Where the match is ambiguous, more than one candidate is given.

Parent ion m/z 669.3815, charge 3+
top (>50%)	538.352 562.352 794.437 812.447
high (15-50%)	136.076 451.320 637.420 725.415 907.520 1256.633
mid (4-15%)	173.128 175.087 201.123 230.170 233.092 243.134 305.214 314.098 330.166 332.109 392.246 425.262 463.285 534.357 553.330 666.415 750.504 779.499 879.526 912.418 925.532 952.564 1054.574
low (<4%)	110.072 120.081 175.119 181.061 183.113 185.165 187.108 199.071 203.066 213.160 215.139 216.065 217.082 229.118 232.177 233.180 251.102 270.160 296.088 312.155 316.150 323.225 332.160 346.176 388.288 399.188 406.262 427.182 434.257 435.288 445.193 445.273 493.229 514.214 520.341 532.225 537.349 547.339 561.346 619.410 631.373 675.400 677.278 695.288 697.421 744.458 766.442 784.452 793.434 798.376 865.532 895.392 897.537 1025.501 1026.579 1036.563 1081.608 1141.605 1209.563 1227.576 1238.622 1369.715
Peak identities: 451.320 [y1+ +K(tmtpro)]; 538.352 [y2+ +S]; 637.420 [y3+ +V]; 750.504 [y4+ +L]; 865.532 [y5+ +D]; 952.564 [y6+ +S]; 1081.608 [y7+ +E]; 392.246 [b1+ +(tmtpro)-S]; 463.285 [b2+ +A]; 562.352 [b3+ +V]; 725.415 [b4+ +Y]; 812.447 [b5+ +S]; 925.532 [b6+ +L]; 1054.574 [b7+ +E]; 1141.605 [b8+ +S]; 1256.633 [b9+ +D]; 1369.715 [b10+ +L]; 520.341 [y2-H2O+]; 619.410 [y3-H2O+]; 445.273 [b2-H2O+]; 794.437 [b5-H2O+]; 907.520 [b6-H2O+]; 1036.563 [b7-H2O+]; 1238.622 [b9-H2O+]; 435.288 [a2+]; 534.357 [a3+]; 697.421 [a4+]; 784.452 [a5+]; 897.537 [a6+]; 1026.579 [a7+]; 173.128 [internal SL-CO]; 183.113 [internal SL-H2O]; 185.165 [internal LV-CO]; 187.108 [internal VS]; 199.071 [internal ES-H2O]; 201.123 [internal SL]; 203.066 [internal SD]; 213.160 [internal LV]; 215.139 [internal LE-CO]; 217.082 [internal ES]; 229.118 [internal DL]; 233.092 [internal YS-H2O]; 243.134 [internal LE]; 251.102 [internal YS]; 312.155 [internal SLE-H2O]; 314.098 [internal ESD-H2O]; 316.150 [internal SDL]; 330.166 [internal SLE]; 332.109 [internal ESD]; 445.193 [internal LESD]; 493.229 [internal YSLE]; 136.076 [Imm-Y]; 305.214 [cleaved tag]
Proposed peptide: (tmtpro)-SAVYSLESDLVSK(tmtpro) (very strong)
Formula: C77[13C]14H150N16[15N]4O29; Intensity explained: 86%; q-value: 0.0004; Protein match: Myomesin-1-like (LOC103061972, A0A9F2QWU4); Residues: 88-100; Species: Python bivittatus; Observed mass: 2005.123 Da; Residues whose order the peaks leave open: none

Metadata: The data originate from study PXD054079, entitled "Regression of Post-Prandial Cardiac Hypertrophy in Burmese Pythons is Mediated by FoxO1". Biological source: Python bivittatus. Experimental condition: material: heart ventricle tissue; mixed: pooled feeding timepoints (TMT multiplex). For digestion, trypsin was used. Instrument | Q Exactive HF-X. The peak lists were processed by MaxQuant, which moves fragments of known charge to their 1+ m/z.